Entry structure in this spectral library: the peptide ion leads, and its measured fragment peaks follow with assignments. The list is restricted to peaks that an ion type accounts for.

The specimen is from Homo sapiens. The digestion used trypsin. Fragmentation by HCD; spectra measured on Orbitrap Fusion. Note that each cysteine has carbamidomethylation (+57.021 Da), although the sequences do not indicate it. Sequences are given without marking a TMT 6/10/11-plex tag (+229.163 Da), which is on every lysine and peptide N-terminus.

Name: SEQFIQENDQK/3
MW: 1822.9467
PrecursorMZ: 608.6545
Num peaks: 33
101.071 6 imm Q
102.055 4 imm E
120.081 26 imm F
230.170 24 intact tag
240.097 2 internal-EQ-H2O
242.150 4 internal-IQ
244.158 2 y2-NH3²⁺
258.108 5 internal-EQ
376.275 40 y1
446.244 9 b2
486.751 5 y6-H2O²⁺
487.307 11 y2-NH3
504.334 30 y2
546.312 5 a3
574.304 64 b3
601.351 2 y3-H2O
619.362 19 y3
693.377 19 a4
704.350 3 b4-NH3
716.371 10 y4-NH3
721.372 100 b4
733.405 25 y4
806.460 7 a5
817.422 2 b5-NH3
834.458 40 b5
844.434 5 y5-H2O
845.414 19 y5-NH3
862.447 20 y5
962.515 14 b6
972.491 3 y6-H2O
973.481 14 y6-NH3
990.508 11 y6
1091.561 3 b7
Match probability: 99%

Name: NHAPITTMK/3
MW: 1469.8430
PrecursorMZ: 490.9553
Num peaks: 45
104.053 1 imm M
110.071 5 imm H
169.097 2 internal-AP
175.108 2 internal-TT-CO
183.149 35 internal-PI-CO
185.092 2 internal-TT-H2O
203.103 2 internal-TT
211.144 10 internal-PI
215.139 1 internal-IT
230.170 14 intact tag
241.140 34 b2²⁺
276.658 48 b3²⁺
294.181 7 internal-PIT-H2O
312.191 5 internal-PIT
316.218 1 a1
325.184 18 b4²⁺
344.213 16 b1
376.275 34 y1
381.726 9 b5²⁺
413.239 1 internal-PITT
423.245 7 b6-H2O²⁺
432.249 1 b6²⁺
451.273 4 y6-H2O²⁺
453.277 15 a2
460.278 3 y6²⁺
463.262 1 b2-H2O
464.246 1 b2-NH3
473.770 2 b7-H2O²⁺
481.272 60 b2
484.947 1 precursor-H2O³⁺
507.317 37 y2
524.314 12 a3
534.299 2 b3-H2O
535.282 3 b3-NH3
552.309 100 b3
590.354 2 y3-H2O
608.364 46 y3
649.358 2 b4
691.403 4 y4-H2O
709.412 86 y4
734.451 2 a5
762.445 5 b5
822.498 13 y5
901.540 1 y6-H2O
919.549 14 y6
Match probability: 99%

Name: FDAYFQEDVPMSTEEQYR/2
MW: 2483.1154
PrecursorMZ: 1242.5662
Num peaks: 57
112.087 2 imm R-NH3
136.075 4 imm Y
158.092 5 y1-NH3
175.119 14 y1
229.101 2 internal-PM
230.170 37 intact tag
276.133 2 internal-FQ
316.132 2 internal-PMS
321.155 3 y2-NH3
338.181 4 y2
349.243 10 a1
377.238 19 b1
449.213 2 y3-NH3
466.241 16 y3
492.265 81 b2
535.308 8 a3
546.223 2 internal-PMSTE
563.303 38 b3
595.284 16 y4
675.266 4 internal-PMSTEE
698.372 17 a4
724.331 7 y5
726.366 51 b4
825.374 5 y6
845.440 13 a5
873.435 30 b5
912.403 10 y7
973.499 5 a6
1001.492 21 b6
1043.448 4 y8
1102.540 3 a7
1122.488 5 y9-H2O
1123.474 9 y9-NH3
1130.538 15 b7
1140.499 82 y9
1221.558 10 y10-H2O
1222.543 5 y10-NH3
1227.554 5 b8-H2O
1228.540 6 b8-NH3
1233.556 15 precursor-H2O²⁺
1239.567 75 y10
1245.562 100 b8
1316.640 8 a9
1327.616 2 b9-NH3
1337.576 3 y11-NH3
1344.630 39 b9
1354.594 20 y11
1465.628 3 y12-H2O
1483.637 15 y12
1572.724 2 b11
1593.672 3 y13-H2O
1594.669 7 y13-NH3
1611.699 15 y13
1758.764 23 y14
1889.847 2 b14
1921.833 10 y15
1992.864 18 y16
Match probability: 99%